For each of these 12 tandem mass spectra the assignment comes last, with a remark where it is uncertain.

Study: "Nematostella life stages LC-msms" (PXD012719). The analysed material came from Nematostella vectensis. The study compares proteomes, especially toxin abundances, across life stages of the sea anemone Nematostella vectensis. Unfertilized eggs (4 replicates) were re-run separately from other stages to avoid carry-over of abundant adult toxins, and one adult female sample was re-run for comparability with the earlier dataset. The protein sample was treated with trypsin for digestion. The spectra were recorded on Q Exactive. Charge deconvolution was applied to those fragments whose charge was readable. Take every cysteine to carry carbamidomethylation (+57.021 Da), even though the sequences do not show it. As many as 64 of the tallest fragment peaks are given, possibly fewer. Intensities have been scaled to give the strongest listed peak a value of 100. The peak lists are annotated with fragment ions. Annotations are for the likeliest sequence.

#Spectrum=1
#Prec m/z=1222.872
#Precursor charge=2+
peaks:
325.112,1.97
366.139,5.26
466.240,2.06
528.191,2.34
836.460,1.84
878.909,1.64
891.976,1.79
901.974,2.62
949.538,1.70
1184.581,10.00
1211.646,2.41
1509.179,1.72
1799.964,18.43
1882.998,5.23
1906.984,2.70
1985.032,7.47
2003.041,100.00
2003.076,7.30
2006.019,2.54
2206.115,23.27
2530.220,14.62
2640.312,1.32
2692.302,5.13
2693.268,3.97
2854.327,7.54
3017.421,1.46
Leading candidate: no reliable match
Measured neutral mass: 2443.729 Da

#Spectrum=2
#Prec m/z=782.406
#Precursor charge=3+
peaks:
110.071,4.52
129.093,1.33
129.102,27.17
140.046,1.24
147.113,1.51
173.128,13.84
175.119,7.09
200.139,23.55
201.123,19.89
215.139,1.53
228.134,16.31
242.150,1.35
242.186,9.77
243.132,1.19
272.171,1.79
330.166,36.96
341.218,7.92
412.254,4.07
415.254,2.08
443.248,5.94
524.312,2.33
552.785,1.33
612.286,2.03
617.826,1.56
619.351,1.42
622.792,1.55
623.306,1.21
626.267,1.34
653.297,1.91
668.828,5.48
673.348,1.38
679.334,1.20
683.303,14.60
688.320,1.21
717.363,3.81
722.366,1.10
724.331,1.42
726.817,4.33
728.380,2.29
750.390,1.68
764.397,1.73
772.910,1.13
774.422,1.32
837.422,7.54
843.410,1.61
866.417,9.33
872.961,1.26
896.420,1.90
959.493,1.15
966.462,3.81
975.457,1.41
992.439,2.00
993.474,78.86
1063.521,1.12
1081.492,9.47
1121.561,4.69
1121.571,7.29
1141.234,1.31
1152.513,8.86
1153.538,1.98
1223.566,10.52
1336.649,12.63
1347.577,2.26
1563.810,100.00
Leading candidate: not identified
Measured neutral mass: 2344.196 Da

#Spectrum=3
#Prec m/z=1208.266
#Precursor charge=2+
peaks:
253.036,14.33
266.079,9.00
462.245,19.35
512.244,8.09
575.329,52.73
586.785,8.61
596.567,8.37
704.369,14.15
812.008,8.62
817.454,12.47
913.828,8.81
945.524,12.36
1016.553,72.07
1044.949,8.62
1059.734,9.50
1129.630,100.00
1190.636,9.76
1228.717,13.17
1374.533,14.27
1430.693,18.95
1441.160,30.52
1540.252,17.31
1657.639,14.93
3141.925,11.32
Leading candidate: no peptide assigned
Measured neutral mass: 2414.517 Da

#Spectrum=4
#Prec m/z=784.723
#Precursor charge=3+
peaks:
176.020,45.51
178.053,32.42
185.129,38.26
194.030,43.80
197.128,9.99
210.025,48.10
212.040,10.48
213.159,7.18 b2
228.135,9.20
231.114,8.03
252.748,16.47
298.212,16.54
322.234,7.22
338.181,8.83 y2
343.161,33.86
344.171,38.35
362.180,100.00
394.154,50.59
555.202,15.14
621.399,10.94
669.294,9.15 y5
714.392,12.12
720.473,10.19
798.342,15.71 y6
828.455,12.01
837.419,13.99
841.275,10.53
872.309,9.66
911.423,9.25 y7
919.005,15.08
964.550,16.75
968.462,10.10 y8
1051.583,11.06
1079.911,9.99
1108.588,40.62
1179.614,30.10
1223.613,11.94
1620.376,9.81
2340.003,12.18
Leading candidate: LVTVFLTDSFSSSGLEAMEYR (probable, 90%)
Theoretical neutral mass: 2351.1355 Da
Intensity explained: 7%
Protein match: VWFA domain-containing protein (NEMVEDRAFT_v1g198216, A7RJX9)
Residues: 159-179
Measured neutral mass: 2351.147 Da
Residues the ladder does not order: L1-V2, T3-S13, A17-E19, Y20-R21

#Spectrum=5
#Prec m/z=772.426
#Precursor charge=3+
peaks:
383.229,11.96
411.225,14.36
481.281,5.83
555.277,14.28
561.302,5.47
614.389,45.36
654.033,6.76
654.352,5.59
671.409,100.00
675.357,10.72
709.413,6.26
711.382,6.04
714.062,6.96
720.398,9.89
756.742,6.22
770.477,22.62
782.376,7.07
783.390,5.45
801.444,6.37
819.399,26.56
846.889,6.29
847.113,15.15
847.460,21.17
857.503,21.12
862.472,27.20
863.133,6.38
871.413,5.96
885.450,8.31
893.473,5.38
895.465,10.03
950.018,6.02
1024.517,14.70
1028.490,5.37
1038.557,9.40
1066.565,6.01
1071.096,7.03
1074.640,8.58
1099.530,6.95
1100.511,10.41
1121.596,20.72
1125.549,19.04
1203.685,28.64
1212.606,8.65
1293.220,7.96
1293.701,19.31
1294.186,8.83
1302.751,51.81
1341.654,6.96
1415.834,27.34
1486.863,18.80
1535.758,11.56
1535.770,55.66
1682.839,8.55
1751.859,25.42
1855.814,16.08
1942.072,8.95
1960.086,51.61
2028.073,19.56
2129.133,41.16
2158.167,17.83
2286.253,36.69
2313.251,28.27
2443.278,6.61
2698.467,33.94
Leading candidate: unidentified
Measured neutral mass: 2314.256 Da

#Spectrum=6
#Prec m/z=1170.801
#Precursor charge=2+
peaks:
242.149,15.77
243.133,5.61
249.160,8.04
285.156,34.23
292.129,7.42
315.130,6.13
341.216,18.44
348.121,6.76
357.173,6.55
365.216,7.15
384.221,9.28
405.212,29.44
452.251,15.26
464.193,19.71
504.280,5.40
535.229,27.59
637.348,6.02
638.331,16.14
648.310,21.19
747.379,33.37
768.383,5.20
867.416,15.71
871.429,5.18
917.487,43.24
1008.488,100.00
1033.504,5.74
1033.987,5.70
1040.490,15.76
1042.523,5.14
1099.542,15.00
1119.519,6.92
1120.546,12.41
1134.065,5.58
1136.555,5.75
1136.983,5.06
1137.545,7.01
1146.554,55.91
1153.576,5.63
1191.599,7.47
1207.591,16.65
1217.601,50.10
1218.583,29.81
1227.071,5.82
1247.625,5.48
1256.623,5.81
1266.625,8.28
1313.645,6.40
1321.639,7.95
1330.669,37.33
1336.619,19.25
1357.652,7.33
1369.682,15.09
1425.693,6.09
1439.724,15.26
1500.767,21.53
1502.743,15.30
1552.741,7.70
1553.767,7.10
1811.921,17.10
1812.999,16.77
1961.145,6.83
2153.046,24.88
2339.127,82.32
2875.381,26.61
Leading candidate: unidentified
Measured neutral mass: 2339.587 Da

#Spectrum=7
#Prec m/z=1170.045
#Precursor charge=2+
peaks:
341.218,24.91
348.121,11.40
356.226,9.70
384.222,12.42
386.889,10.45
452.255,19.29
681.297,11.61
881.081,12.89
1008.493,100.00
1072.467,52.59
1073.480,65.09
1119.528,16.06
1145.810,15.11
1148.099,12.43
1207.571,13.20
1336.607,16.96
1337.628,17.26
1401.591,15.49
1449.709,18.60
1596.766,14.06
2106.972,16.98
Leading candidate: unassigned
Measured neutral mass: 2338.075 Da

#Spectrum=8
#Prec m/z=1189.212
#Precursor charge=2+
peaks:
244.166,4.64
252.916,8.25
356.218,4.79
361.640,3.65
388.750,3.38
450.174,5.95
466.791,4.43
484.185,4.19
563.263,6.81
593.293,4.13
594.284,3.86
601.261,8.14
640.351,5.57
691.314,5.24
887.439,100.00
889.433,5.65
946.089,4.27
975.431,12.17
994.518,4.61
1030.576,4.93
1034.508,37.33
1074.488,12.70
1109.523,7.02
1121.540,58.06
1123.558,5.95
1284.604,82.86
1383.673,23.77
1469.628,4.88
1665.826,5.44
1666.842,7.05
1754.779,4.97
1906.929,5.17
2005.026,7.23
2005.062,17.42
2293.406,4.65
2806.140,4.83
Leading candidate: no confident match
Measured neutral mass: 2376.409 Da

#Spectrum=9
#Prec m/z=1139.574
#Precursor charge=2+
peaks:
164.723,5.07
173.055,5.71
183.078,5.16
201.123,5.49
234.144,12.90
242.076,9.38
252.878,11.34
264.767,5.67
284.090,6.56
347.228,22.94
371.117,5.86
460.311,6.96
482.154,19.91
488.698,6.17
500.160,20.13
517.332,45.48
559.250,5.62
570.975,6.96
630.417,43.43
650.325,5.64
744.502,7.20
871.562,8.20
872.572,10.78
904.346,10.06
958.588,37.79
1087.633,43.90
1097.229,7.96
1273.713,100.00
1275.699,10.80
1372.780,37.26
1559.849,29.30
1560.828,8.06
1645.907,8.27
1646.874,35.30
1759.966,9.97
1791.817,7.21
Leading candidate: not identified
Measured neutral mass: 2277.133 Da

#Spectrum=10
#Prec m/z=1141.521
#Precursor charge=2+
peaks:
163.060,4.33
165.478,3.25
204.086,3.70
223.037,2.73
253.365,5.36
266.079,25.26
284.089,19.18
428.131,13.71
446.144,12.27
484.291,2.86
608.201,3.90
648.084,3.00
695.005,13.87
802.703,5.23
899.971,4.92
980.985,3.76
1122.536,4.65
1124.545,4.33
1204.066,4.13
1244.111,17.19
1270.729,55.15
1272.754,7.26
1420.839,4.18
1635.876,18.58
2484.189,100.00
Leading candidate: not identified
Measured neutral mass: 2281.027 Da

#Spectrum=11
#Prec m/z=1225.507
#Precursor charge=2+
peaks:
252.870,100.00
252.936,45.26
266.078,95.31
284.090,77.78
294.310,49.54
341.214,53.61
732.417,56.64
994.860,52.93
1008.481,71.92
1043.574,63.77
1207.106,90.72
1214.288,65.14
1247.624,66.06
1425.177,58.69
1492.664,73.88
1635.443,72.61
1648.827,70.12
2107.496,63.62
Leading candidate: none found
Measured neutral mass: 2448.999 Da

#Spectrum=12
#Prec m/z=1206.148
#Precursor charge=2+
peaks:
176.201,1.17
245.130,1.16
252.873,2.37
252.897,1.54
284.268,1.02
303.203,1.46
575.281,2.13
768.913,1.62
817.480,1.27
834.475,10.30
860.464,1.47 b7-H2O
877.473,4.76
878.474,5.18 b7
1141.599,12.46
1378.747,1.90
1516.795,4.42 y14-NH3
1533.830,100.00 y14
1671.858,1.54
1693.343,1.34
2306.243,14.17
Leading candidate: YKNLM[Oxidation]LVGAANWKNFSVKPSK (possible, 50%)
Measured neutral mass: 2410.281 Da